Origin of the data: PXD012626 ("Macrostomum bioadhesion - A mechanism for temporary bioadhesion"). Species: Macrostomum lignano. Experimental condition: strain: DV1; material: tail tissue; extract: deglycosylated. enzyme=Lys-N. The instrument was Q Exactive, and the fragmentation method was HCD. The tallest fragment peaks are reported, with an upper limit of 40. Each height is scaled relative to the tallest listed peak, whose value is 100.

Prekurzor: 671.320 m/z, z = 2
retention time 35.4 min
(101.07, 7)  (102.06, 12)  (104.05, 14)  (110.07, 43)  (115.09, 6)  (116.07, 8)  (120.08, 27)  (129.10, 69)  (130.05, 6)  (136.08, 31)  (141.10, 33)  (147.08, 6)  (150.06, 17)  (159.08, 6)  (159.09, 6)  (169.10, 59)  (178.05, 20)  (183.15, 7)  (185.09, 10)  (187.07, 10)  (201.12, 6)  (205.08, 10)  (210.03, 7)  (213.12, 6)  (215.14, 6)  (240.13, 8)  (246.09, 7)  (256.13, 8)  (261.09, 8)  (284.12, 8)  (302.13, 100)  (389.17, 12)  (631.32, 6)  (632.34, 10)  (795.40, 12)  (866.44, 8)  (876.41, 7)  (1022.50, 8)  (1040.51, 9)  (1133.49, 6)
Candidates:
1. KQFLDYASSPAD [99%]
Modified residues: none | Chemical formula: C60H88N14O21 | Theoretical neutral mass: 1340.6248 Da | Explained intensity: 41% | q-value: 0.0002 | Precursor neutral mass: 1340.625 Da
Peak labels:
- Imm-Q, 101.07
- Imm-F, 120.08
- Imm-Y, 136.08
- y(2)-H2O, 187.07
- y(2), 205.08
- b(2)-NH3, 240.13
- internal-SPA, 256.13
- y(3)-H2O, 284.12
- y(3), 302.13
- y(4), 389.17
- b(5), 632.34
- b(6), 795.40
- b(7), 866.44
- b(9)-H2O, 1022.50
- b(9), 1040.51